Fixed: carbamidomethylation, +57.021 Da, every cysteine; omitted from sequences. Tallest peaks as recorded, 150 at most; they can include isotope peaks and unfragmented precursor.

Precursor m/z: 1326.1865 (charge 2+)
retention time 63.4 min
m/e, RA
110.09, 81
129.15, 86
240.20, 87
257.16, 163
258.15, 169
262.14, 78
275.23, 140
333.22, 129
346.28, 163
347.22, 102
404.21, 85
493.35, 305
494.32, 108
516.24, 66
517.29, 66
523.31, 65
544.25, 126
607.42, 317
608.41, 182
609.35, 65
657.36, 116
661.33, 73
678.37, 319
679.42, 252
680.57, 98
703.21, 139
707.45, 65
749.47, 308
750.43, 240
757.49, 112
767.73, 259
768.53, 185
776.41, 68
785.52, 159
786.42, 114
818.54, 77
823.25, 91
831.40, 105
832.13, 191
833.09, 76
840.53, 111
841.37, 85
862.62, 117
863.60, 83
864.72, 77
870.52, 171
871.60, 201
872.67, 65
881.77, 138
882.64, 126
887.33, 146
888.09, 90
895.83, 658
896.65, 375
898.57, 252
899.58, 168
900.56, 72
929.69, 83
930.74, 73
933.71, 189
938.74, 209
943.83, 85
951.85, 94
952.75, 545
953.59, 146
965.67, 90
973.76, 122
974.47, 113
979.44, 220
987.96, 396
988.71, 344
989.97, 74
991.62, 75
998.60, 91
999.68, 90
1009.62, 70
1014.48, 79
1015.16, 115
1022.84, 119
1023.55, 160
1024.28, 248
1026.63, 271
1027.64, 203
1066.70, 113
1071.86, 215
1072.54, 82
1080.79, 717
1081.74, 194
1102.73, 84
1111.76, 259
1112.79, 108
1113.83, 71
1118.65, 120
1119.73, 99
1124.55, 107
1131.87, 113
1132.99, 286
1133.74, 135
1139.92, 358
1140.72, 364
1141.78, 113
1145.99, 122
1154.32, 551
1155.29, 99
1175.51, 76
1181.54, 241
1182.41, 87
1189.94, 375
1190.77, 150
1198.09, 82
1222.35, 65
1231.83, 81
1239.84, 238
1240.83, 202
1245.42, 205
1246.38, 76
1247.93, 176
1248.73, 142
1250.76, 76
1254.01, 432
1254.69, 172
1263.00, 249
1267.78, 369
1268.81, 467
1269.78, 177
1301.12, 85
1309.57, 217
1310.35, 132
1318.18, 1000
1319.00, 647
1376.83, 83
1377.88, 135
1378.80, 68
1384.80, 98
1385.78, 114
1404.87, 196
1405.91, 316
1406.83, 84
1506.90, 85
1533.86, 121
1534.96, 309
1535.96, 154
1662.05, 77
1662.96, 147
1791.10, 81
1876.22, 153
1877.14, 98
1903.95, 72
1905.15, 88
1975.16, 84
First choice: ASNDRLQIQLQHEQQLAANFAQK [99%]
Modifications: none; Calculated mass: 2650.3576 Da; Precursor mass error: +0.3 ppm; Matched intensity: 24%; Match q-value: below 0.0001; Protein match: Uncharacterized protein (TGME49_258090, S8GBZ2); Protein positions: 476-498
Peak annotations: 110.09 immonium H, 129.15 y1-18, 257.16 y2-18, 275.23 y2, 346.28 y3, 493.35 y4, 494.32 y4 13C, 516.24 a5, 544.25 b5, 607.42 y5, 657.36 b6, 661.33 y6-17, 678.37 y6, 749.47 y7, 757.49 a7, 785.52 b7, 862.62 y8, 863.60 y8 13C, 870.52 a8, 895.83 b15^2, 898.57 b8, 899.58 b8 13C, 998.60 a9, 1009.62 b9-17, 1026.63 b9, 1027.64 b9 13C, 1111.76 a10, 1118.65 y10, 1119.73 y10 13C, 1250.76 b11-17, 1267.78 b11, 1376.83 a12, 1384.80 y12, 1404.87 b12, 1533.86 b13, 1662.05 b14

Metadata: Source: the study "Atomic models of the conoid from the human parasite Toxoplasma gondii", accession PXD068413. Source organism: Toxoplasma gondii. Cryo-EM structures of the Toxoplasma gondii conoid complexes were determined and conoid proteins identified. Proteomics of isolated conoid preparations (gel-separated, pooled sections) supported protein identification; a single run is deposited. Isolated conoid preparation run on 12% Bis-Tris SDS-PAGE, lanes cut into three sections and pooled, in-gel trypsin digestion; 2 h gradient on C18 CSH nanocolumn, Orbitrap Eclipse OT-IT-HCD. Proteolysis was carried out with trypsin. For these measurements the instrument was Orbitrap Eclipse. Fragment tolerance: 0.5 m/z.